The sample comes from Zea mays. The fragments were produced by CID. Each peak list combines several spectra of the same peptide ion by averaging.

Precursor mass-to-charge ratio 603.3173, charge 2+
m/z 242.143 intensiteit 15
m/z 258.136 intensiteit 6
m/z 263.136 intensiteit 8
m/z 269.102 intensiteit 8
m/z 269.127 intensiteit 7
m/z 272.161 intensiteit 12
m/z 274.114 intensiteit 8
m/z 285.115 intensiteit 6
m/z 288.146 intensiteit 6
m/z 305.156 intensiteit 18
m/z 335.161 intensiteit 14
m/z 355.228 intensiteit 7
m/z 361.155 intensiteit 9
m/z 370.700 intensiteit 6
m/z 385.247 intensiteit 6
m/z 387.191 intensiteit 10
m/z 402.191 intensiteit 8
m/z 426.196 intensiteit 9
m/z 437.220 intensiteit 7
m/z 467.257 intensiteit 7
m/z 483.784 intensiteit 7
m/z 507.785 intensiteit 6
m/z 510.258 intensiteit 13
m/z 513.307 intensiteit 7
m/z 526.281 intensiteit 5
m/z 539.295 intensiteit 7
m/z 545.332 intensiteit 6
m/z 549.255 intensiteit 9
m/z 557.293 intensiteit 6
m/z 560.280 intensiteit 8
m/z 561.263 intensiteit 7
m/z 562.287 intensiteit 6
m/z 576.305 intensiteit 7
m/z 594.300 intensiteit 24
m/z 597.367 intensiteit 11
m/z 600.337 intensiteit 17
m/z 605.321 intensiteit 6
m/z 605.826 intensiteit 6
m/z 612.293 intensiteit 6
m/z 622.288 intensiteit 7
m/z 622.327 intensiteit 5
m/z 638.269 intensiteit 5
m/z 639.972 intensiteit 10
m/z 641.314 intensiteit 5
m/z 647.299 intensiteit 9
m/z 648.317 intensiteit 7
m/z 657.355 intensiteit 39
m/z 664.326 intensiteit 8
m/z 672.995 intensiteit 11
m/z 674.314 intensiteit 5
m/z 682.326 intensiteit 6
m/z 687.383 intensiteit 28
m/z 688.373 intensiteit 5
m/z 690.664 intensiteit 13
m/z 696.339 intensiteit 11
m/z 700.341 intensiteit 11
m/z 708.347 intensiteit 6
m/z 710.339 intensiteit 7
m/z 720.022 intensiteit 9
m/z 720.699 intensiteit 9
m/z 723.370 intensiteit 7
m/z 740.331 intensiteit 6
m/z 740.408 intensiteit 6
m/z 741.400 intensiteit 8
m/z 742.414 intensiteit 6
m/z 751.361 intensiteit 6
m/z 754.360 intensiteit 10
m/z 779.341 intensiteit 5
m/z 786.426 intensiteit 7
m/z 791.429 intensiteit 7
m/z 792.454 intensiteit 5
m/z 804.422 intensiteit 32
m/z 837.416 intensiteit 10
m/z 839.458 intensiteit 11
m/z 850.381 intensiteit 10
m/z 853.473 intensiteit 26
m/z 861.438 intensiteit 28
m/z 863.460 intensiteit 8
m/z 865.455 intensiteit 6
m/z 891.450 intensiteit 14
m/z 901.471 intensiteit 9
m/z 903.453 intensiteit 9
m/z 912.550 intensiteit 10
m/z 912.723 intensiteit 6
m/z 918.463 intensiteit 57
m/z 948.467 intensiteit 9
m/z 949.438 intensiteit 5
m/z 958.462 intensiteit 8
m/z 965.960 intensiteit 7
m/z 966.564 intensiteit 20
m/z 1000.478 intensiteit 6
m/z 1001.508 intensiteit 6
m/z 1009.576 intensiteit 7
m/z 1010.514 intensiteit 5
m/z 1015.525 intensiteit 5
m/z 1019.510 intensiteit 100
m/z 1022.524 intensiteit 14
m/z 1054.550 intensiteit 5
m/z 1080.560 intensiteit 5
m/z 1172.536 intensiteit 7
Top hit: SVTGGFGSQLPR
How sure: very high
Formula: C52H84N16O17
Calculated monoisotopic mass: 1204.6200 Da
Intensity explained: 33%
Peak assignments: 258.136 -> int(VTG) | 288.146 -> b3+ | 385.247 -> y3+ | 402.191 -> b5+ | 510.258 -> y10++ | 513.307 -> y4+ | 549.255 -> b6+ | 594.300 -> p-H2O++ | 600.337 -> y5+ | 657.355 -> y6+ | 804.422 -> y7+ | 861.438 -> y8+ | 918.463 -> y9+ | 1001.508 -> y10-H2O+ | 1019.510 -> y10+